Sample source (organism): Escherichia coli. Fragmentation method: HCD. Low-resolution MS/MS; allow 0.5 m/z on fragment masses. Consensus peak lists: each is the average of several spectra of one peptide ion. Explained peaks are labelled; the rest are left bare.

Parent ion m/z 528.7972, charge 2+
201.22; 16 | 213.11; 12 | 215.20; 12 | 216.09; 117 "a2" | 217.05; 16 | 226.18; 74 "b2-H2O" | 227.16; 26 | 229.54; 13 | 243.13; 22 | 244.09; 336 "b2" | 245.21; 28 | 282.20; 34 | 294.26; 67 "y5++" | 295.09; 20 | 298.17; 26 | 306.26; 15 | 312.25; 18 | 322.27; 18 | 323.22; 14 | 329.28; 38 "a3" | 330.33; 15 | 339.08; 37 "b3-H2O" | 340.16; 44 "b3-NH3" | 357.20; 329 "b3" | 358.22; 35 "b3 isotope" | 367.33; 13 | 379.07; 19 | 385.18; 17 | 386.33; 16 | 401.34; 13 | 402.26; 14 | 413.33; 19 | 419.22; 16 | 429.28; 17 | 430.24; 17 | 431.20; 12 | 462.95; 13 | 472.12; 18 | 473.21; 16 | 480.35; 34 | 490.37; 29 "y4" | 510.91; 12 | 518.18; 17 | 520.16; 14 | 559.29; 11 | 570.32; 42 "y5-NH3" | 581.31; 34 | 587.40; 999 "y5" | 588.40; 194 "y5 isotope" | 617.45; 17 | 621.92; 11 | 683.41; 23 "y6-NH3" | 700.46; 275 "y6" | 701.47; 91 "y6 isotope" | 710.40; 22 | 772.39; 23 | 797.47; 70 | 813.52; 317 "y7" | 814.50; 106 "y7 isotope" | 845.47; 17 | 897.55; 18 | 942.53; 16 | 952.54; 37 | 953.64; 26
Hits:
1. NELIPALMR, near certain, 99%
Mods: none
Formula: C46H81N13O13S
Intensity explained: 78%
Source protein: Nitrate/nitrite sensor protein NarX (narX, P0AFA2)
Protein's organism: Escherichia coli
Order taken from the database: N1-E2, A6-R9